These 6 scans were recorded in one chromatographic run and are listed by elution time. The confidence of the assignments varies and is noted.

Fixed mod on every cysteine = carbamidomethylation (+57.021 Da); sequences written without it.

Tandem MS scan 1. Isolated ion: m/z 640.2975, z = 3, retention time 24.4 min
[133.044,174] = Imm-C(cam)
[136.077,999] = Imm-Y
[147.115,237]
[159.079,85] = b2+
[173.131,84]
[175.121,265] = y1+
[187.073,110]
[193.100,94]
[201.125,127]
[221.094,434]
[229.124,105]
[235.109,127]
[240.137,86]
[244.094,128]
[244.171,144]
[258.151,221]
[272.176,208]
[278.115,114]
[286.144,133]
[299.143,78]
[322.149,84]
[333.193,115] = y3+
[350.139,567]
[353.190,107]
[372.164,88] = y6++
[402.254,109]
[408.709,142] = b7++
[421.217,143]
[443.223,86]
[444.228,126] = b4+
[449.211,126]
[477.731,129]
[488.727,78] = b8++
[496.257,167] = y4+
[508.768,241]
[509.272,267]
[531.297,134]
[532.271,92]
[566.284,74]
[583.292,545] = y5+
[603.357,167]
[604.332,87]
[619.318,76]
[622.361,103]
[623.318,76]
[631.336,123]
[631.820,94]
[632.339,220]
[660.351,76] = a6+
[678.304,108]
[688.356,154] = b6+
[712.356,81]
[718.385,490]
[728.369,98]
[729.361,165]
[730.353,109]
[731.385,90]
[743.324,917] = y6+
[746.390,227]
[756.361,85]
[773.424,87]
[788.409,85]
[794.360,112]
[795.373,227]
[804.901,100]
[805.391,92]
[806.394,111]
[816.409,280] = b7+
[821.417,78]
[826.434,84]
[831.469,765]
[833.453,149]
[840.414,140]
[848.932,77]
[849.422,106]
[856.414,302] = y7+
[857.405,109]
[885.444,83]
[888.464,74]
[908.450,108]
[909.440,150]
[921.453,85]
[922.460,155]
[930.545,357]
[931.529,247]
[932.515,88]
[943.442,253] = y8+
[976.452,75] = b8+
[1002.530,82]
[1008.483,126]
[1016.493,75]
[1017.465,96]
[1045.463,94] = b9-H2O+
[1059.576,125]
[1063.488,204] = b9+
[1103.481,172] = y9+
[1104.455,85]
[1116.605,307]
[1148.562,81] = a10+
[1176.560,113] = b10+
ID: TGERPFQCSLCSYASR
ID confidence: 99%
Close rivals: n/a

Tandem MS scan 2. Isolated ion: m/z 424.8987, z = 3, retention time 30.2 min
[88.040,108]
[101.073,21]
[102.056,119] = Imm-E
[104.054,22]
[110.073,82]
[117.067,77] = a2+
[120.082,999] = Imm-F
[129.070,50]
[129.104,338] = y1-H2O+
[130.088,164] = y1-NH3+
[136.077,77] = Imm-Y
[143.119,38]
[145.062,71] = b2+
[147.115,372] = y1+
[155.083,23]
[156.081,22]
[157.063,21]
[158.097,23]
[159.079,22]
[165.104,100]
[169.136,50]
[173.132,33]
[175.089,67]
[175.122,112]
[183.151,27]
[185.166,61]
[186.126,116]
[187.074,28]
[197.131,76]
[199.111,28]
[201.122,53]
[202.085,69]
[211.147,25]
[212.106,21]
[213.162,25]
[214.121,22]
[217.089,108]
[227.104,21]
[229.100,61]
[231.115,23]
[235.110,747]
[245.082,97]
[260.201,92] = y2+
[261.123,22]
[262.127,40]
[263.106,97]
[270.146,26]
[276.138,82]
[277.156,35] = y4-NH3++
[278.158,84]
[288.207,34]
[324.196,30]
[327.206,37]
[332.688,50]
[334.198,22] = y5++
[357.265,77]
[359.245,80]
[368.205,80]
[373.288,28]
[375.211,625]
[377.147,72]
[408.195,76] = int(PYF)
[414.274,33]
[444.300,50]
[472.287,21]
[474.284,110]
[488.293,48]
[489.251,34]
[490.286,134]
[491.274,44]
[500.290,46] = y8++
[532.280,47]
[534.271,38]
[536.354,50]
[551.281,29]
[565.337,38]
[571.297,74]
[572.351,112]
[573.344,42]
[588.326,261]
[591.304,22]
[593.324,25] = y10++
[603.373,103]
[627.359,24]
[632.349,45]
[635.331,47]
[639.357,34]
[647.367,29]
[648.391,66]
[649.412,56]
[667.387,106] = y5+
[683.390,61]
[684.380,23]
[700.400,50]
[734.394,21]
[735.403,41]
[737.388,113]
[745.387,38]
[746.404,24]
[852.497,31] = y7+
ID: SGEFGKPYFIK
ID confidence: 85%
Close rivals: n/a

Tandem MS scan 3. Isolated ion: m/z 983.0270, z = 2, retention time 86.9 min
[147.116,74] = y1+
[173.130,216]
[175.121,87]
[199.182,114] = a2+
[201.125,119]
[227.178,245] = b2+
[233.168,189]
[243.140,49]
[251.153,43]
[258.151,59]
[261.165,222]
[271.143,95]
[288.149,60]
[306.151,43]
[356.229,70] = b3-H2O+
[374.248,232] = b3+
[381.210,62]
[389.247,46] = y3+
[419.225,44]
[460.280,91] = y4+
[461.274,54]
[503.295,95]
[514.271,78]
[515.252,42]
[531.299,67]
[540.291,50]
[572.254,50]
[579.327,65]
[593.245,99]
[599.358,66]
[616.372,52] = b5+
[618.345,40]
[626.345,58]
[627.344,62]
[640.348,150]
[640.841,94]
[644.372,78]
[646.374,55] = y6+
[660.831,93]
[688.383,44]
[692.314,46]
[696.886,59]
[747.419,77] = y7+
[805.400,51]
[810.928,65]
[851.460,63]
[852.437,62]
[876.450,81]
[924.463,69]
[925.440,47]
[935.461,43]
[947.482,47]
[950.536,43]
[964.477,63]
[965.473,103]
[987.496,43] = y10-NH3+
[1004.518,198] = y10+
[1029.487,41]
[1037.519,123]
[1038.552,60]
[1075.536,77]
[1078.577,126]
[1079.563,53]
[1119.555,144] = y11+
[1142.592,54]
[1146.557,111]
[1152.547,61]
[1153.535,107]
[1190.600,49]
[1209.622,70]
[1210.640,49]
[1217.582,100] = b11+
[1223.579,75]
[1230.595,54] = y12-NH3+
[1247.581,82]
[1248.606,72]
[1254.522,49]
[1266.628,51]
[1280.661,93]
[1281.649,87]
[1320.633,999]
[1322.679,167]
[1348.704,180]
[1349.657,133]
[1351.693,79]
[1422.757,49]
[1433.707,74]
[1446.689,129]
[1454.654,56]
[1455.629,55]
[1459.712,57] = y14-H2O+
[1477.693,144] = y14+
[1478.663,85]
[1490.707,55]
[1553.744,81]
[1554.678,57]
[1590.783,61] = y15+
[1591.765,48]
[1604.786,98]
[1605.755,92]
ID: LLFIETQDGAETSVALEK at M+1
ID confidence: 60%
Close rivals: LLFIETQ[Deamidated]DGAETSVALEK (confidence 30%); LFVGNLPADITEDEFKR at M+1 (confidence 5%)

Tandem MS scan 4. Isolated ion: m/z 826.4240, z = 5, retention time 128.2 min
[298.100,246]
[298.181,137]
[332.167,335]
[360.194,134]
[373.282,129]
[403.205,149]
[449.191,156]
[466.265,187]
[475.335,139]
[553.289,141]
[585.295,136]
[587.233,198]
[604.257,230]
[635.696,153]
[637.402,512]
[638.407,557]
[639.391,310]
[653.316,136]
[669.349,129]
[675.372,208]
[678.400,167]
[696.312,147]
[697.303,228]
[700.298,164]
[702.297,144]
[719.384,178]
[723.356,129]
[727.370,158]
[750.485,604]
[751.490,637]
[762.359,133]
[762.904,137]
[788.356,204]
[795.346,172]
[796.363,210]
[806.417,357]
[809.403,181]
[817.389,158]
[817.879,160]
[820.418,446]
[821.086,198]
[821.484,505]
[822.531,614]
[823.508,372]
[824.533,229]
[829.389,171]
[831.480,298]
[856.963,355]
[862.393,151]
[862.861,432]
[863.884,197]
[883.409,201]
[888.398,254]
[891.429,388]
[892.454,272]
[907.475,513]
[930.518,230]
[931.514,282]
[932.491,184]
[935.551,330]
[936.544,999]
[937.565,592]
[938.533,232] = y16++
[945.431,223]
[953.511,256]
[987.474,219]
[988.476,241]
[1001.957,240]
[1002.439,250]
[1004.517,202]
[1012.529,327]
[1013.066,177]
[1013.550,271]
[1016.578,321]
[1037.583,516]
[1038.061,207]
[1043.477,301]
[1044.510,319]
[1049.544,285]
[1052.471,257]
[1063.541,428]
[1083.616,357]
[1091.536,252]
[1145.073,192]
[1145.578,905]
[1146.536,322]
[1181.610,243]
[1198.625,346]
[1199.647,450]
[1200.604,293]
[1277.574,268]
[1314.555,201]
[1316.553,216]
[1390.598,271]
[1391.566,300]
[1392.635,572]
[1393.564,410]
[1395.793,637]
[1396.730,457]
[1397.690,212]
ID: DVVWDEQGMTWEVYGASLDAESLGIAIQNHLQRQIR
ID confidence: 25%
Close rivals: n/a

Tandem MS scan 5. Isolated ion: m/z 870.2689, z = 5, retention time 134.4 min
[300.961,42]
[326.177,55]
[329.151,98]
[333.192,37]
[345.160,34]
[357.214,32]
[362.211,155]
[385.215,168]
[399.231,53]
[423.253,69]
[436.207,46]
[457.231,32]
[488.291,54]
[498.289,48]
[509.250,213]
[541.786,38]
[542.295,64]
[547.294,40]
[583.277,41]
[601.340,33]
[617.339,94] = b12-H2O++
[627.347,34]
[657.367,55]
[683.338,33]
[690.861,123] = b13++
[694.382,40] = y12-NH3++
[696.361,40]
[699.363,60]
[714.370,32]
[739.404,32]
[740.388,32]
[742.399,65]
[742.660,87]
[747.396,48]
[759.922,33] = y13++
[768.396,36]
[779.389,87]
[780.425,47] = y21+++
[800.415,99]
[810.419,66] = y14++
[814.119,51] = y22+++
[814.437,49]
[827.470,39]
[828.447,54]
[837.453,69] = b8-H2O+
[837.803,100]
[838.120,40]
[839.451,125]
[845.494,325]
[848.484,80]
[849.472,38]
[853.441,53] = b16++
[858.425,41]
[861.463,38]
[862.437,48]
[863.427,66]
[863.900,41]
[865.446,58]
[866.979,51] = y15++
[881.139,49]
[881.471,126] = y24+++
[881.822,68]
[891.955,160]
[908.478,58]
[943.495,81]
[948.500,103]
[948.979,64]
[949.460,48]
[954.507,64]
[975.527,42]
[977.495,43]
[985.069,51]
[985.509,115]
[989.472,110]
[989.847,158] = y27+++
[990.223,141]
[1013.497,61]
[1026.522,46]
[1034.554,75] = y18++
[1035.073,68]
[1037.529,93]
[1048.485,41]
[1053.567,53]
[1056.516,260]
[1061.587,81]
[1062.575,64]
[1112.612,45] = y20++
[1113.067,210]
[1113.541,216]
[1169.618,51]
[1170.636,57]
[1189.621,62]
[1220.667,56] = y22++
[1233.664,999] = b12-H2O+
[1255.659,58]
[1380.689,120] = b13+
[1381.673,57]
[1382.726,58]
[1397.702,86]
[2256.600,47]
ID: NNVVSVNKEPVAEPDIMATN[Deamidated]GVVHVITNVLQPPANRPQER
ID confidence: 40%
Close rivals: n/a

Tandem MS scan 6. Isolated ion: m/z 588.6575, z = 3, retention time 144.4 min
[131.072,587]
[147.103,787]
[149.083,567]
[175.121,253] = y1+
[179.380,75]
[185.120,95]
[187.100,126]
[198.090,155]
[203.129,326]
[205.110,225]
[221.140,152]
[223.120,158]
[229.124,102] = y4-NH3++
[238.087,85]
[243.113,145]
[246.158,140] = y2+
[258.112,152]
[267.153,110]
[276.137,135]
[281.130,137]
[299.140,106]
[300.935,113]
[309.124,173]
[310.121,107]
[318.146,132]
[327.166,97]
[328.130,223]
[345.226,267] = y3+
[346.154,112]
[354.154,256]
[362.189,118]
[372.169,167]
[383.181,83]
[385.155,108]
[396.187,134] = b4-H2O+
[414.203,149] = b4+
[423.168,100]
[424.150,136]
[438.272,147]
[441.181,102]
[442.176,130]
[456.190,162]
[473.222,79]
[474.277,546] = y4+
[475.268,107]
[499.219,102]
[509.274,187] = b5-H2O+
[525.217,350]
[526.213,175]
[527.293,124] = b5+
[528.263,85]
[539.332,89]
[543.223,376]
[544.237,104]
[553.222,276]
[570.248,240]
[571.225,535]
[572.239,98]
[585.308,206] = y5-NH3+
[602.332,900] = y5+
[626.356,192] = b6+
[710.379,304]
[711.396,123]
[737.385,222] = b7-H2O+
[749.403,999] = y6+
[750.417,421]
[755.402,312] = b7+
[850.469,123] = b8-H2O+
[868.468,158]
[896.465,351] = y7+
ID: SPQTIVELFFQEVAR
ID confidence: 99%
Close rivals: n/a

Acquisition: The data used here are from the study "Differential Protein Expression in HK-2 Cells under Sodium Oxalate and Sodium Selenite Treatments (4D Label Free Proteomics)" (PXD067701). Sample source (organism): Homo sapiens. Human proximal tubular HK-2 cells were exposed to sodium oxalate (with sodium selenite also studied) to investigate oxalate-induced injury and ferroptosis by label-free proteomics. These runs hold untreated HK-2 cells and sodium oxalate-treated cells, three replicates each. Recorded for this sample: strain: HK-2; material: cells; treatment: sodium oxalate. Peptides were produced with trypsin as the protease. Instrument: Q Exactive (fragmentation by HCD).